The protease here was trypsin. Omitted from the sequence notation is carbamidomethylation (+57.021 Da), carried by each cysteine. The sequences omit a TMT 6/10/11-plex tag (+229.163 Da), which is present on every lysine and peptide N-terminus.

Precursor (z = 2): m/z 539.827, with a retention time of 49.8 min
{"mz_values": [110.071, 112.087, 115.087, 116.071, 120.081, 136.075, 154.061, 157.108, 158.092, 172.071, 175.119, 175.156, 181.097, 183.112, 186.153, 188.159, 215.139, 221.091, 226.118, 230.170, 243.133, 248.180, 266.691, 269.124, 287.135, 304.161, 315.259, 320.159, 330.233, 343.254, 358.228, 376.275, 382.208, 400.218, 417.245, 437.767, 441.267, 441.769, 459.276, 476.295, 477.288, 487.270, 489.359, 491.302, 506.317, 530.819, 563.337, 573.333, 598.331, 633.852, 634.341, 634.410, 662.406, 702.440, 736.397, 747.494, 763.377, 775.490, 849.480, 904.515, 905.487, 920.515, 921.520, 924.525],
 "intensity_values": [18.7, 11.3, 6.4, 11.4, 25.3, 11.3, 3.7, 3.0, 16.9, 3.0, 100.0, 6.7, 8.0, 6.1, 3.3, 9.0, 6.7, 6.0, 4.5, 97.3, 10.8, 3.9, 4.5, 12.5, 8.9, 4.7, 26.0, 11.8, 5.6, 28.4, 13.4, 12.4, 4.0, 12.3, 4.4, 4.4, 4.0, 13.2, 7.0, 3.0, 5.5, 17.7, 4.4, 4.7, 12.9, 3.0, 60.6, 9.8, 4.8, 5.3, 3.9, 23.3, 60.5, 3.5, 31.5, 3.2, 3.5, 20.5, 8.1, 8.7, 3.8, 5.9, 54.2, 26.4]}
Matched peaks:
175.119: y1 +R
304.161: y2 +E
417.245: y3 +L
573.333: y5 +GV
736.397: y6 +Y
343.254: b1 +I
506.317: b2 +Y
563.337: b3 +G
662.406: b4 +V
775.490: b5 +L
157.108: y1-H2O
158.092: y1-NH3
287.135: y2-NH3
400.218: y3-NH3
315.259: a1
634.410: a4
747.494: a5
530.819: precursor-H2O++
215.139: internal-LE-CO
221.091: internal-YG
243.133: internal-LE
320.159: internal-YGV
112.087: imm. R-NH3
136.075: imm. Y
230.170: tag ion
Proposed sequence: IYGVLER
Conf.: firm
Alternatives: none close
Modified residues: only the fixed ones; Molecular formula: C47[13C]4H84N11[15N]O13; Matched intensity: 62%; Measured neutral mass: 1077.639 Da